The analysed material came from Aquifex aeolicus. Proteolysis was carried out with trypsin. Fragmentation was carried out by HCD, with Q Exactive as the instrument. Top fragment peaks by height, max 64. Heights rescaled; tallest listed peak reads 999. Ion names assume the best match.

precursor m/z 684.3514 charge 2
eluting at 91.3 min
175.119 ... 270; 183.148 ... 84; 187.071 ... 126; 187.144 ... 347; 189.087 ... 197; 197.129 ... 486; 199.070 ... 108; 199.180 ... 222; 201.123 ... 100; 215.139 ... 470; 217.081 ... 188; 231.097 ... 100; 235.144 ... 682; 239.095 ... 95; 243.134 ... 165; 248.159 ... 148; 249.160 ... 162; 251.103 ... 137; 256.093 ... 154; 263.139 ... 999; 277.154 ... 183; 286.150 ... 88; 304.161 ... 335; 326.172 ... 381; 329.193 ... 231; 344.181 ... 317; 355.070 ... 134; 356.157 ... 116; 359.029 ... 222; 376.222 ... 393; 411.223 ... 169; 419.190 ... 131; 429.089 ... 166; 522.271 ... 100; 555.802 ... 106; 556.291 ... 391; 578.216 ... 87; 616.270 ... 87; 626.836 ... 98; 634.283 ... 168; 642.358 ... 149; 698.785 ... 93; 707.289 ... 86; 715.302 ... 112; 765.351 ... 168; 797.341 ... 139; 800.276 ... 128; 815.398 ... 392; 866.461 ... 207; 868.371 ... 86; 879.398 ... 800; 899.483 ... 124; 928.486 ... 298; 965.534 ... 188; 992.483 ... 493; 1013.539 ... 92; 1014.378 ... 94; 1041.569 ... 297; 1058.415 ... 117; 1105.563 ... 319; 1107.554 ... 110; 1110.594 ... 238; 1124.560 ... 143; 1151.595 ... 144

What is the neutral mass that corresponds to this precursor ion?
1366.688 Da, calculated as (m/z − 1.00728) × 2.

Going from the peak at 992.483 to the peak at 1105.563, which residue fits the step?
Here the gap is 113.080, a match for leucine or isoleucine (L/I) with its residue mass of 113.084.

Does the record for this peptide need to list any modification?
Yes. Modification(s): oxidation on M8.

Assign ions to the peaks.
[(175.119, "y1+"), (522.271, "y4+"), (765.351, "y6+"), (879.398, "y7+"), (992.483, "y8+"), (1105.563, "y9+"), (263.139, "b2+"), (376.222, "b3+"), (634.283, "y5-NH3+"), (815.398, "y7-CH4SO+"), (928.486, "y8-CH4SO+"), (1041.569, "y9-CH4SO+"), (235.144, "a2+")]

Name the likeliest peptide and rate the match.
{"VYLINNEM(+15.99)VTR": "99%"}
Further peaks fit a co-eluting peptide: AAIPNSGIVVDGPR/2 at m/z 683.38, with y3+ 329.193, y6+ 642.358, y10+ 1013.539, y11+ 1110.594